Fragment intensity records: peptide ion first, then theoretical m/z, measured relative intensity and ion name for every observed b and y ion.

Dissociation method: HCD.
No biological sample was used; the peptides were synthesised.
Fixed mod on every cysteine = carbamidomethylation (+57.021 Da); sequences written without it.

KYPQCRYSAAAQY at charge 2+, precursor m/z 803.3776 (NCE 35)
182.081 20 y(1)
292.166 39 b(2)
310.140 20 y(2)
381.177 5 y(3)
542.256 12 b(8)++
577.774 5 b(9)++
613.293 12 b(10)++
648.811 15 b(11)++
657.798 17 y(11)++
677.308 2 b(5)
712.841 10 b(12)++
833.409 2 b(6)
929.448 5 y(8)
996.472 2 b(7)
1089.478 15 y(9)
1154.541 5 b(9)
1217.537 7 y(10)
1225.578 7 b(10)
1296.615 17 b(11)
1314.590 100 y(11)
1477.653 5 y(12)

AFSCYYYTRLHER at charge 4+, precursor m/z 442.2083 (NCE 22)
175.119 2 y(1)
219.113 14 b(2)
325.510 4 y(7)+++
379.865 3 y(8)+++
406.230 16 y(6)++
434.219 3 y(9)+++
466.175 3 b(4)
487.563 17 y(10)+++
487.762 73 y(7)++
516.573 87 y(11)+++
565.596 23 y(12)+++
569.294 56 y(8)++
629.239 5 b(5)
650.825 100 y(9)++
730.841 17 y(10)++
731.832 3 b(11)++
774.357 8 y(11)++

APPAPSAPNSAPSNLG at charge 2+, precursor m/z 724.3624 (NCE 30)
169.097 27 b(2)
189.123 16 y(2)
266.150 25 b(3)
303.166 6 y(3)
337.187 39 b(4)
487.251 70 y(5)
521.272 16 b(6)
558.288 9 y(6)
592.309 44 b(7)
803.405 6 b(9)
856.416 10 y(9)
890.437 24 b(10)
961.474 100 b(11)
1111.538 13 y(12)
1145.559 6 b(13)
1259.601 18 b(14)

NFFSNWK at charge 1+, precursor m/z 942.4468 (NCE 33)
147.113 12 y(1)
262.119 98 b(2)
333.192 80 y(2)
409.187 100 b(3)
447.235 51 y(3)
496.219 31 b(4)
534.267 91 y(4)
681.336 76 y(5)
796.341 24 b(6)
828.404 11 y(6)